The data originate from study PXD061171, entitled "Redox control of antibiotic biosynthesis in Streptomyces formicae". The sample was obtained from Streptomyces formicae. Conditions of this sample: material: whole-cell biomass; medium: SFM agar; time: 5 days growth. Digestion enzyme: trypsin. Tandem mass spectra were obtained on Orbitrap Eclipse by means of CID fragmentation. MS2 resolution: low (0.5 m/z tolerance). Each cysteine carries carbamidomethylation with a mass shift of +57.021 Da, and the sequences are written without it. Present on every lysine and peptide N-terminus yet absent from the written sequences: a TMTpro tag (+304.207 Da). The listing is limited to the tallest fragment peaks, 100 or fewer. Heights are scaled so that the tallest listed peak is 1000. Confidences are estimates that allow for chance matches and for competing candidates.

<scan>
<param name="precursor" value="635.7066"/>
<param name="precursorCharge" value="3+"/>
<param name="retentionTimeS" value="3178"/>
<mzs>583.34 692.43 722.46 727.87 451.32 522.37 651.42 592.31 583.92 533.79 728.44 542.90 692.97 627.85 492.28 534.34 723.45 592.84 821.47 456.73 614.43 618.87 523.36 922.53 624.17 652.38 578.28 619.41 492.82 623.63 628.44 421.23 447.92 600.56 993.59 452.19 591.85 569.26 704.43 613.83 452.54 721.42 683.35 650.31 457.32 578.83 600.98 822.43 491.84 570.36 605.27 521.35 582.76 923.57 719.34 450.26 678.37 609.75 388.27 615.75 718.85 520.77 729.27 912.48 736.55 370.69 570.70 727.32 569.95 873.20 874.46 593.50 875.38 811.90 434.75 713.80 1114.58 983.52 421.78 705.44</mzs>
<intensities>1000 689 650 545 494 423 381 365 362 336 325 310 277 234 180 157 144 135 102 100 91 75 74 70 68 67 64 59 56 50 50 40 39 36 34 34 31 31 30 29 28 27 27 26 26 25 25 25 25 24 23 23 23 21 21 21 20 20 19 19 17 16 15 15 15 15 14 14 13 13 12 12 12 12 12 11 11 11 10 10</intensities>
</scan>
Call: LAHNTAATVAEAK
Match confidence: confident, 99%
Could also be: n/a
PTMs: only the fixed ones; Theoretical neutral mass: 1904.0977 Da; Precursor mass error: +0.2 ppm; Bond coverage: 9 of 12; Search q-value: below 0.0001; From protein: Transaldolase (tal, A0A291Q5R4); Location: 114-126; Residues whose order the peaks leave open: L1-N4
Annotated peaks: 421.23 [b(5)^2] | 451.32 [y(1)] | 452.19 [y(1) M+1] | 456.73 [b(6)^2] | 492.28 [b(7)^2] | 522.37 [y(2)] | 523.36 [y(2) M+1] | 533.79 [b(8)-H2O^2] | 542.90 [b(8)^2] | 583.34 [y(9)^2] | 592.31 [b(9)^2] | 627.85 [b(10)^2] | 651.42 [y(3)] | 652.38 [y(3) M+1] | 692.43 [b(11)^2] | 704.43 [y(4)-H2O] | 705.44 [y(4)-H2O M+1] | 722.46 [y(4)] | 727.87 [b(12)^2] | 821.47 [y(5)] | 822.43 [y(5) M+1] | 922.53 [y(6)] | 923.57 [y(6) M+1] | 983.52 [b(7)] | 993.59 [y(7)]